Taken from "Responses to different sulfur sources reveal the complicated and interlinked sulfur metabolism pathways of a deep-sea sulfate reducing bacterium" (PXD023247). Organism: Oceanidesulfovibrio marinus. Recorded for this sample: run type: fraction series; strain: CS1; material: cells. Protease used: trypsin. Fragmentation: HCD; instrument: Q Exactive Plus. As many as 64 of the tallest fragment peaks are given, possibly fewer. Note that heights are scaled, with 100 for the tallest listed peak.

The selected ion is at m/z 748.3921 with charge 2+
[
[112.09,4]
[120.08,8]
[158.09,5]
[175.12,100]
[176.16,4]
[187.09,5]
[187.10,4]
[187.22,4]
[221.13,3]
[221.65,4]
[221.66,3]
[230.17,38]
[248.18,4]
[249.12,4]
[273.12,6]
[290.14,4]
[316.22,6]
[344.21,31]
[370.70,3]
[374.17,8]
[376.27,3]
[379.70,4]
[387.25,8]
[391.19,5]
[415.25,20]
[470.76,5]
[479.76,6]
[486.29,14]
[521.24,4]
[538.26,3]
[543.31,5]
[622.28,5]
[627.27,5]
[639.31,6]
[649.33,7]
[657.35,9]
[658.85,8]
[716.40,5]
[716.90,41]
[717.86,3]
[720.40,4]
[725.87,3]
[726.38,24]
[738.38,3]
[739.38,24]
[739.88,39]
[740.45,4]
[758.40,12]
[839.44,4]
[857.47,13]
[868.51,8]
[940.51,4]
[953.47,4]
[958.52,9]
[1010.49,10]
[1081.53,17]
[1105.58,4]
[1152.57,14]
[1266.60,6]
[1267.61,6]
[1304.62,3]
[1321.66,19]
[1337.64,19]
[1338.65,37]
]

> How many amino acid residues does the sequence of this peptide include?
The peptide is 12 residues long.

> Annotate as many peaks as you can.
175.12 (y1), 290.14 (y2), 391.19 (y3), 538.26 (y4), 639.31 (y5), 738.38 (y6), 953.47 (y8), 1010.49 (y9), 1081.53 (y10), 1152.57 (y11), 344.21 (b1), 415.25 (b2), 486.29 (b3), 543.31 (b4), 657.35 (b5), 758.40 (b6), 857.47 (b7), 958.52 (b8), 1105.58 (b9), 1321.66 (b11), 158.09 (y1-17), 273.12 (y2-17), 374.17 (y3-17), 521.24 (y4-17), 622.28 (y5-17), 940.51 (b8-18), 1304.62 (b11-17), 316.22 (a1), 387.25 (a2), 739.38 (precursor-18(2+)), 739.88 (precursor-17(2+)), 221.13 (internal TF-28), 249.12 (internal TF), 112.09 (immonium R-17), 120.08 (immonium F), 230.17 (whole tag)

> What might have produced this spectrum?
1. [TMT6plex]-NAAGNTVTFTDR 99%

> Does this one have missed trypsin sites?
No.

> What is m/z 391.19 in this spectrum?
The m/z 391.19 peak is y3, meaning the last 3 residues (TDR), charge 1+.

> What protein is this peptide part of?
Prepilin-type N-terminal cleavage/methylation domain-containing protein (DQK91_00630, A0A6P1ZME9), residues 156 to 167.